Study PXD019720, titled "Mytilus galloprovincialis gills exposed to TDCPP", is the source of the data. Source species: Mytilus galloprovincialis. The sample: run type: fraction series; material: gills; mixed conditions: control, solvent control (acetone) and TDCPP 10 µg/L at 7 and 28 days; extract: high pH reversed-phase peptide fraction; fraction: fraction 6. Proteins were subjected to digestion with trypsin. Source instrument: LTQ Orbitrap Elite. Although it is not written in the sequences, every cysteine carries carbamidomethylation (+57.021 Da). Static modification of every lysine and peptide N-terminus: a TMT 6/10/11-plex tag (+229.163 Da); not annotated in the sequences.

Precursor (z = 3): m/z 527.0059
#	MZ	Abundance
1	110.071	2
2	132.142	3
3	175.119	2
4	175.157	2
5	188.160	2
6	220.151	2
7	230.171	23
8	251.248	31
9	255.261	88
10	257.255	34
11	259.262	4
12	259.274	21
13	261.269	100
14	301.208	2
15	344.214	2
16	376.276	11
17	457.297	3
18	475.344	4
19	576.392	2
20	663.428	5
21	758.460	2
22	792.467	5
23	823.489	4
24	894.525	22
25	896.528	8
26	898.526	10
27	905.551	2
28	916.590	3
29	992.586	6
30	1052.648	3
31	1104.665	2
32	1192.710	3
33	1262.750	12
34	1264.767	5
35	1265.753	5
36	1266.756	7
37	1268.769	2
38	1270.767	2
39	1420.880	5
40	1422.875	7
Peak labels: 230.171: intact tag, 376.276: y1, 475.344: y2, 576.392: y3, 663.428: y4, 792.467: y5, 905.551: y6, 916.590: b4, 992.586: y7, 1104.665: b6
Peptide candidates:
* KSIESTVK (confidence 0.90)
Elemental formula: C62[13C]12H130N13[15N]3O20; Explained intensity: 14%; Cleavages seen: 7 of 7; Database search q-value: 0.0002; From protein: Myosin heavy chain 6/7 (MGAL_10B042719, A0A8B6H7X6); Species: Mytilus galloprovincialis; Residues whose order the peaks leave open: none